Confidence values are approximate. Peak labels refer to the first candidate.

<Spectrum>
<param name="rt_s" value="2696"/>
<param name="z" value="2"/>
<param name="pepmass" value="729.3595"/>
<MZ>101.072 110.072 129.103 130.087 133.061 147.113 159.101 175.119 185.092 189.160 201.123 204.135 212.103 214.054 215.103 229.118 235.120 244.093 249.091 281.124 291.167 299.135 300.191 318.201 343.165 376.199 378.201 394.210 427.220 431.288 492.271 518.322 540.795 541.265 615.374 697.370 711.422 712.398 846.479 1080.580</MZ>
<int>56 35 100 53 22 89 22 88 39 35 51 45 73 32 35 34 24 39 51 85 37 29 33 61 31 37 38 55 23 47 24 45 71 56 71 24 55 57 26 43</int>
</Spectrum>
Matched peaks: 129.103 is y1-H2O, 147.113 is y1, 540.795 is y10²⁺, 101.072 is imm. Q, 130.087 is y1-NH3, 249.091 is b2, 204.135 is y2, 1080.580 is y10, 185.092 is b2-CH4SO, 378.201 is y4, 291.167 is y3, 110.072 is imm. H, 492.271 is y9²⁺
Potential peptides: {"TM(ox)EPHLQNLSSGK": 0.99}
Modified residues: oxidation on M2
Calculated monoisotopic mass: 1456.6980 Da
Mass error: +4.4 ppm
Protein: Protein CLASP-2 (cls-2, P32744)
Position in protein: 988-1000
Taxon: Caenorhabditis elegans
Precursor neutral mass: 1456.704 Da

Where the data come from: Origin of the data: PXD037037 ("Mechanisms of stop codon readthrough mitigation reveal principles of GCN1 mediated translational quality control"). Species listed for the study: Caenorhabditis elegans and Homo sapiens. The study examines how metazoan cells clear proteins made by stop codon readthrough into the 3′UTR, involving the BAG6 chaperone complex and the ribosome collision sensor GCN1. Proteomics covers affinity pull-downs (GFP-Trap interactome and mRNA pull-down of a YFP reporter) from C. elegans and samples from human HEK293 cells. Proteins were cut into peptides with trypsin. Peptides were fragmented with HCD and the spectra were recorded on Q Exactive HF.